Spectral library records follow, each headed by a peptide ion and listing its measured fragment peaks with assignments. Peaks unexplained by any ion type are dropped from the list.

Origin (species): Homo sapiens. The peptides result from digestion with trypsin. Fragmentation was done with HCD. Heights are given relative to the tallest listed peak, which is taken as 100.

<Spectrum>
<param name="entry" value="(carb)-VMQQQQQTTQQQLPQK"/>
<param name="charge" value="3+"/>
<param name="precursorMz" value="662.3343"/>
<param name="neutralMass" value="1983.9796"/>
<mz>101.071 104.053 115.087 143.082 147.113 226.118 230.113 257.124 260.106 274.122 275.172 372.224 385.183 388.165 485.309 516.224 613.366 741.425 783.404 783.905 847.437 852.463 869.484 970.531 1071.581 1199.636</mz>
<h>23 31 67 47 10 18 5 24 21 11 5 100 11 10 16 6 10 18 5 5 6 12 17 18 14 5</h>
<label>"immonium Q" "immonium M" "a1" "b1" "y1" "internal PQ" "internal QT" "internal QQ" "internal MQ" "b2" "y2" "y3" "internal QQQ" "internal MQQ" "y4" "internal MQQQ" "y5" "y6" "y13-H2O++" "y13-NH3++" "y14-H2O++" "y7-NH3" "y7" "y8" "y9" "y10"</label>
</Spectrum>
Match probability: 99%

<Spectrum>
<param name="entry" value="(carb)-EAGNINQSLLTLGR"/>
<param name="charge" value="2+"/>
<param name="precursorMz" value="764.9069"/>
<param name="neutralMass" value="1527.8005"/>
<mz>101.071 102.055 145.061 172.072 173.056 228.134 232.140 243.109 244.092 301.114 328.198 345.225 415.158 446.272 528.241 559.356 670.370 672.438 759.472 887.531 984.544 1001.574 1114.657</mz>
<h>8 14 12 16 46 10 44 42 27 16 14 20 25 55 23 29 14 19 44 26 9 100 23</h>
<label>"immonium Q" "immonium E" "a1" "internal GN" "b1" "internal NI" "y2" "internal NQ" "b2" "b3" "y3-NH3" "y3" "b4" "y4" "b5" "y5" "y13-NH3++" "y6" "y7" "y8" "y9-NH3" "y9" "y10"</label>
</Spectrum>
Match probability: 99%